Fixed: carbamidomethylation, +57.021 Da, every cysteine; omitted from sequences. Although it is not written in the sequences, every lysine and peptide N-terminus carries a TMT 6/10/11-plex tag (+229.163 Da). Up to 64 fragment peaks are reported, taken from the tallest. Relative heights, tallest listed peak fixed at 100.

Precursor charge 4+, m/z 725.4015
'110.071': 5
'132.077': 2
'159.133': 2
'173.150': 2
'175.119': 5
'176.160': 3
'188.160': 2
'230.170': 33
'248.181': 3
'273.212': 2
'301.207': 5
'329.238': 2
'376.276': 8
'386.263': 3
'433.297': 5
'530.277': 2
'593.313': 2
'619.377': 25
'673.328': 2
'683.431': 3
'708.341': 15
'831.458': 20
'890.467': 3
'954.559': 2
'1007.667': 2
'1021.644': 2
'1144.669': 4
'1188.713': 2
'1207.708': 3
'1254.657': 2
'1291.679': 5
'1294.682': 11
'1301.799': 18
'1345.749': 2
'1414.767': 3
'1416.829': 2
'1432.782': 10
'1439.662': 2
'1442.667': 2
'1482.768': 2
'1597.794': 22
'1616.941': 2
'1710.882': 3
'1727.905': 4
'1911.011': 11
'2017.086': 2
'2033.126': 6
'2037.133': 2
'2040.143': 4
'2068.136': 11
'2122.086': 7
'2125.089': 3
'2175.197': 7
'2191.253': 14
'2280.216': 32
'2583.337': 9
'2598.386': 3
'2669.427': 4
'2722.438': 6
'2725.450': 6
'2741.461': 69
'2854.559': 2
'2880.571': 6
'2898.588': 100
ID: AYEDGCKTVDLKPDWGK (confident, 99%)
Modified residues: only the fixed ones
Intensity explained: 59%
Bonds covered: 11 of 16
Protein's organism: Homo sapiens
Measured neutral mass: 2897.577 Da
Peak identities: 2898.59: parent; 230.17: intact tag; 2280.22: b14; 619.38: y3; 1597.79: b10; 831.46: y5; 1301.80: y7; 708.34: b4; 2191.25: y13; 2068.14: b12; 376.28: y1; 301.21: b1; 433.30: y2; 2040.14: a12; 2598.39: y16; 1710.88: b11; 683.43: internal DLKP; 273.21: a1; 593.31: b3; 1188.71: y6; 1482.77: b9; 1616.94: y10; 1416.83: y8

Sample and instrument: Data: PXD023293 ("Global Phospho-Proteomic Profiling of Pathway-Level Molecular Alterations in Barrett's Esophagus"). Sample from Homo sapiens. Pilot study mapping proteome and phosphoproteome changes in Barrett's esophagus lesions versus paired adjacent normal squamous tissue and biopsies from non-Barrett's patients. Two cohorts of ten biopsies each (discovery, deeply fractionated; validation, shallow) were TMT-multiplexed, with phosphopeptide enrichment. Conditions of this sample: material: esophageal biopsy; multiplexed: Barrett's esophagus, paired adjacent normal and non-Barrett's control biopsies. The proteins had been digested by trypsin. Source instrument: Q Exactive HF-X. The peak lists were processed by MaxQuant, which moves fragments of known charge to their 1+ m/z.